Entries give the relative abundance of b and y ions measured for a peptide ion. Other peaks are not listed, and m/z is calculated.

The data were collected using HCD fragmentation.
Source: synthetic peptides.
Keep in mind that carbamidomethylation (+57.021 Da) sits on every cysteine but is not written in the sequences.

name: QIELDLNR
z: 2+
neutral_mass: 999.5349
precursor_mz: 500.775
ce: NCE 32
mass_to_charge: [759.400, 517.273, 402.246, 630.357, 289.162, 175.119, 242.150, 872.484, 371.193, 315.682, 259.140]
int: [999, 781, 573, 554, 197, 174, 89, 67, 28, 21, 12]
ann: ["y6", "y4", "y3", "y5", "y2", "y1", "b2", "y7", "b3", "y5^2", "y4^2"]

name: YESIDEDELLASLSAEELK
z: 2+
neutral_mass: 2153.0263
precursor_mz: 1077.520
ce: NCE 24
mass_to_charge: [947.504, 876.467, 1060.589, 676.351, 1661.812, 1173.672, 293.113, 789.435, 1417.742, 380.145, 589.319, 1094.452, 1546.785, 1302.715, 981.368, 1207.536, 852.326, 608.256, 260.197, 518.282, 389.239, 1278.574, 147.113, 1861.928, 931.467, 737.299, 1774.896, 493.229, 1365.606, 1478.690, 1636.759]
int: [999, 805, 646, 428, 353, 298, 288, 271, 251, 236, 159, 155, 150, 147, 139, 135, 127, 116, 105, 103, 98, 96, 76, 57, 54, 53, 36, 33, 28, 25, 19]
ann: ["y9", "y8", "y10", "y6", "y15", "y11", "b2", "y7", "y13", "b3", "y5", "b9", "y14", "y12", "b8", "b10", "b7", "b5", "y2", "y4", "y3", "b11", "y1", "y17", "y17^2", "b6", "y16", "b4", "b12", "b13", "b15"]

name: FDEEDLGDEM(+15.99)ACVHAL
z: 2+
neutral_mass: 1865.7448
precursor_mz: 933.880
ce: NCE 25
mass_to_charge: [1118.460, 1231.545, 636.215, 1346.572, 1061.439, 340.198, 946.412, 263.103, 392.145, 749.299, 599.297, 817.370, 521.188, 670.334, 1475.614, 439.266, 802.832, 832.814, 921.347, 868.332, 616.276, 806.320, 1197.425, 738.311, 1050.390, 673.789, 1604.657, 1268.462, 860.345, 1527.561, 1719.684]
int: [999, 274, 262, 251, 200, 184, 175, 169, 168, 167, 155, 137, 137, 135, 99, 60, 59, 48, 45, 43, 42, 40, 32, 28, 25, 24, 24, 19, 18, 17, 7]
ann: ["y10", "y11", "b5", "y12", "y9", "y3", "y8", "b2", "b3", "b6", "y5", "y7", "b4", "y6", "y13", "y4", "y14^2", "b14^2", "b8", "b15^2", "y11^2", "b7", "b10", "y13^2", "b9", "y12^2", "y14", "b11", "y15^2", "b13", "y15"]

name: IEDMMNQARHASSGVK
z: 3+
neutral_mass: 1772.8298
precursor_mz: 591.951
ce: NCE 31
mass_to_charge: [766.359, 830.880, 708.845, 243.134, 643.325, 577.805, 147.113, 358.161, 390.235, 477.267, 685.363, 841.464, 764.835, 520.783]
int: [999, 703, 240, 171, 151, 89, 67, 64, 39, 37, 27, 16, 15, 14]
ann: ["y14^2", "y15^2", "y13^2", "b2", "y12^2", "y11^2", "y1", "b3", "y4", "y5", "y7", "y8", "b14^2", "y10^2"]

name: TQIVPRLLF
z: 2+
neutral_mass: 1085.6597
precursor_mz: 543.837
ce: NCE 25
mass_to_charge: [857.561, 230.114, 645.408, 744.477, 343.198, 442.266, 166.086, 921.588, 808.504, 461.298, 404.756, 493.313, 279.170, 548.355, 323.208, 695.420, 985.619]
int: [999, 771, 619, 449, 313, 104, 79, 41, 33, 32, 28, 24, 21, 10, 8, 7, 7]
ann: ["y7", "b2", "y5", "y6", "b3", "b4", "y1", "b8", "b7", "b8^2", "b7^2", "y8^2", "y2", "y4", "y5^2", "b6", "y8"]

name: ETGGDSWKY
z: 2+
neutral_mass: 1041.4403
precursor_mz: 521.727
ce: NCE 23
mass_to_charge: [182.081, 812.357, 310.176, 583.287, 406.682, 496.255, 231.098, 698.314, 457.206, 755.336, 913.405, 861.374, 733.279, 349.661, 460.167, 378.172, 547.199, 288.119, 345.140]
int: [999, 627, 580, 406, 251, 249, 217, 174, 151, 135, 53, 38, 35, 23, 19, 16, 9, 7, 5]
ann: ["y1", "y7", "y2", "y4", "y7^2", "y3", "b2", "y5", "y8^2", "y6", "y8", "b8", "b7", "y5^2", "b5", "y6^2", "b6", "b3", "b4"]

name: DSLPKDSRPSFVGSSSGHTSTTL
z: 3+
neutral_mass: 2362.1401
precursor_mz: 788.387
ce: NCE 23
mass_to_charge: [1024.506, 854.418, 996.511, 656.325, 921.442, 233.150, 971.966, 911.932, 665.344, 716.357, 1015.482, 1034.475, 203.066, 975.979, 852.913, 659.336, 522.277, 421.229, 803.389, 615.809]
int: [999, 422, 326, 324, 314, 268, 193, 190, 174, 147, 138, 131, 130, 122, 114, 99, 96, 83, 82, 79]
ann: ["y20^2", "y17^2", "b9", "b6", "b18^2", "y2", "b19^2", "y18^2", "b12^2", "y7", "b20^2", "y11", "b2", "y19^2", "b17^2", "y6", "y5", "y4", "y8", "b11^2"]

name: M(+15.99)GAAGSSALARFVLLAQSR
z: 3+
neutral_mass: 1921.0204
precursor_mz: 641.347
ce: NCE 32
mass_to_charge: [823.970, 788.452, 205.064, 888.000, 859.489, 276.101, 759.941, 716.425, 672.909, 687.415, 574.331, 637.391, 461.247, 347.138, 175.119, 580.849, 933.552, 786.483, 390.210, 545.330, 262.151, 404.160, 495.245]
int: [999, 685, 324, 268, 262, 236, 170, 152, 57, 54, 45, 42, 36, 35, 31, 24, 23, 20, 12, 8, 7, 5, 4]
ann: ["y16^2", "y15^2", "b2", "y18^2", "y17^2", "b3", "y14^2", "y13^2", "y12^2", "y6", "y5", "y11^2", "y4", "b4", "y1", "y10^2", "y8", "y7", "y3", "y9^2", "y2", "b5", "b11^2"]

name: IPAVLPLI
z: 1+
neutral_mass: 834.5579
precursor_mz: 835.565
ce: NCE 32
mass_to_charge: [381.250, 211.144, 342.239, 282.181, 494.334, 455.323, 245.186, 591.386, 704.471, 722.481]
int: [999, 537, 412, 292, 206, 186, 111, 110, 45, 28]
ann: ["b4", "b2", "y3", "b3", "b5", "y4", "y2", "b6", "b7", "y7"]